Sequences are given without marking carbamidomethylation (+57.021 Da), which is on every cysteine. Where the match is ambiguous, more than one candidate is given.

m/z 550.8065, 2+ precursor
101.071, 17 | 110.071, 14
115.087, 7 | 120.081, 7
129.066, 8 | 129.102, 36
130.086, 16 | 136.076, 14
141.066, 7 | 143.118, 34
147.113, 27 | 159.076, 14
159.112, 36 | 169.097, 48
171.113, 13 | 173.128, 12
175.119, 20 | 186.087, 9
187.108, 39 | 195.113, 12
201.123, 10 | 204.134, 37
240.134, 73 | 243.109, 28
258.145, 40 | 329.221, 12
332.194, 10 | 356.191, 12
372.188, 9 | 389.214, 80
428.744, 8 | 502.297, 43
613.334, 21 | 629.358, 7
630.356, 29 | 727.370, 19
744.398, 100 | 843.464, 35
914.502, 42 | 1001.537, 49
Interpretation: VSAVNQIGQGK, 90%
Calculated mass: 1099.5986 Da
Precursor error: -0.1 ppm
Share of listed intensity explained: 88%
Backbone bonds with an ion: 10 of 10
Residues the ladder does not order: none
Peak assignments: 744.398 y(7); 389.214 y(4); 240.134 b(3)-H2O; 1001.537 y(10); 169.097 b(2)-H2O; 502.297 y(5); 914.502 y(9); 258.145 b(3); 187.108 b(2); 204.134 y(2); 129.102 y(1)-H2O; 159.112 a(2); 843.464 y(8); 143.118 internal AV-CO; 630.356 y(6); 243.109 internal NQ; 147.113 y(1); 613.334 y(6)-NH3; 727.370 y(7)-NH3; 101.071 Imm-Q; 130.086 y(1)-NH3; 159.076 internal SA; 171.113 internal AV; 356.191 internal NQI; 332.194 y(3); 372.188 y(4)-NH3; 186.087 internal GQ; 141.066 internal SA-H2O

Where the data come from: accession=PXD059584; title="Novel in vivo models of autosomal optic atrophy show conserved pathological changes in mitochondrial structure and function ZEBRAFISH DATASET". The sample comes from Danio rerio. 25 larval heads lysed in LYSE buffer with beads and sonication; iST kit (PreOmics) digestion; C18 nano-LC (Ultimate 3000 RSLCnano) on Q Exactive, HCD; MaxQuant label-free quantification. The sample: material: larval heads. Peptides were produced with trypsin as the protease. Source instrument: Q Exactive. Charge deconvolution was applied to those fragments whose charge was readable.